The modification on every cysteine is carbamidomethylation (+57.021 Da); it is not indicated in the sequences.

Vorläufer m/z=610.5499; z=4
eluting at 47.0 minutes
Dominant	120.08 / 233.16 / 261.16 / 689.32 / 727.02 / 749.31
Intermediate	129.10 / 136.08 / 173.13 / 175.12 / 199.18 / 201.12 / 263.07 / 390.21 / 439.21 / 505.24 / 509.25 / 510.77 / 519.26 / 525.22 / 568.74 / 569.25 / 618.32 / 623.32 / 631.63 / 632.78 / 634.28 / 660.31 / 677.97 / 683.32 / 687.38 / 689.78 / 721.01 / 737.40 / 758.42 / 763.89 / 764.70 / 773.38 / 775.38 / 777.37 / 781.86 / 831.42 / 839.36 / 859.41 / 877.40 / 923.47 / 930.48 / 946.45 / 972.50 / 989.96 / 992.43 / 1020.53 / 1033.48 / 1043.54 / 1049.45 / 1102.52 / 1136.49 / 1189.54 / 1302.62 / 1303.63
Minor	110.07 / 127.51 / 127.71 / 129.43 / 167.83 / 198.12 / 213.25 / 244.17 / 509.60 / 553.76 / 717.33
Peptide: FLLSSSSRPSLGASGDKDDEASGR
ID confidence: high, 99%
Mods: none | Precursor mass error: +1.3 ppm | Intensity explained: 68% | Cleavages seen: 17 of 23 | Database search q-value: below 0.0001 | Source protein: Prostaglandin E synthase 2 (TGME49_304660, A0A125YQ14) | Order not fixed by the main ion series: R8-S10, G12-A13, A21-G23
Peak annotations: [(120.08, "imm F"), (173.13, "internal LS-CO"), (175.12, "y1+"), (201.12, "internal LS"), (233.16, "a2+"), (261.16, "b2+"), (390.21, "y4+"), (439.21, "y8++"), (519.26, "y5+"), (525.22, "y10++"), (568.74, "y11++"), (632.78, "y13++"), (634.28, "y6+"), (660.31, "y20+++"), (689.32, "y14++"), (727.02, "y22+++"), (749.31, "y7+"), (764.70, "y23+++"), (773.38, "b16-NH3++"), (859.41, "y17++"), (877.40, "y8+"), (946.45, "y19++"), (989.96, "y20++"), (992.43, "y9+"), (1033.48, "y21++"), (1049.45, "y10+"), (1136.49, "y11+")]

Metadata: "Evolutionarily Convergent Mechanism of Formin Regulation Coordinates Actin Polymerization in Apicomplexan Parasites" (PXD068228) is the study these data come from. The sample was obtained from Toxoplasma gondii ME49. The sample: strain: ME49; extract: in-gel tryptic digest. The enzyme used for digestion was trypsin. Instrument used: Orbitrap Eclipse.